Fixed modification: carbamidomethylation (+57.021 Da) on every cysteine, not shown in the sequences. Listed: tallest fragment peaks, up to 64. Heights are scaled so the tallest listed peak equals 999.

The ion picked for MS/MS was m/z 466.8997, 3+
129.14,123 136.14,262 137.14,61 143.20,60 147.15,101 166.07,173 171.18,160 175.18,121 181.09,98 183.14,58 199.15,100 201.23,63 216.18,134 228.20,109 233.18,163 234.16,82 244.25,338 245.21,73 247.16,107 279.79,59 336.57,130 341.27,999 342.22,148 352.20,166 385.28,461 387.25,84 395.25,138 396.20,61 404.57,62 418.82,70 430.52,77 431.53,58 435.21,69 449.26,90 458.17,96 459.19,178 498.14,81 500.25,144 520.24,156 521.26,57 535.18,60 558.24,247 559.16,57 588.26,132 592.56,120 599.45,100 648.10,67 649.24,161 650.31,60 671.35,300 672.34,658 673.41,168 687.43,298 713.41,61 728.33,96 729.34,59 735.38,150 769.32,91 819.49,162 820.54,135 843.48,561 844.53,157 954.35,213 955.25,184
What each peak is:
| m/z | ion |
|---|---|
| 147.15 | y(1) +K |
| 244.25 | y(2) +P |
| 341.27 | y(3) +P |
| 171.18 | y(3)(2+) |
| 535.18 | y(9)(2+) |
| 592.56 | y(10)(2+) +D |
| 216.18 | b(2) +SQ |
| 672.34 | b(6) |
| 336.57 | b(6)(2+) |
| 129.14 | y(1)-H2O |
| 199.15 | b(2)-NH3 |
| 673.41 | b(6) M+1 |
Match: SQDEVLRDDPPK
Confidence: high
Other contenders: n/a
Mods: none; Theoretical neutral mass: 1397.6787 Da; Precursor error: -1.0 ppm; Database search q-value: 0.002; Protein match: CWF19-like protein 2 (CWF19L2, Q2TBE0); Residues: 454-465; Organism: Homo sapiens; Stretches of unproven order: S1-Q2, E4-L6, R7-D9

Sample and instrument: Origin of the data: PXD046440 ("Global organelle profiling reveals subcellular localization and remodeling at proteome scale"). Species in the dataset: Homo sapiens and Human coronavirus OC43. Sample conditions: strain: HEK293; material: cells. Digestion: trypsin. The measurements used Orbitrap Fusion Lumos as the mass spectrometer and HCD for fragmentation. MS2 resolution: low (0.5 m/z tolerance).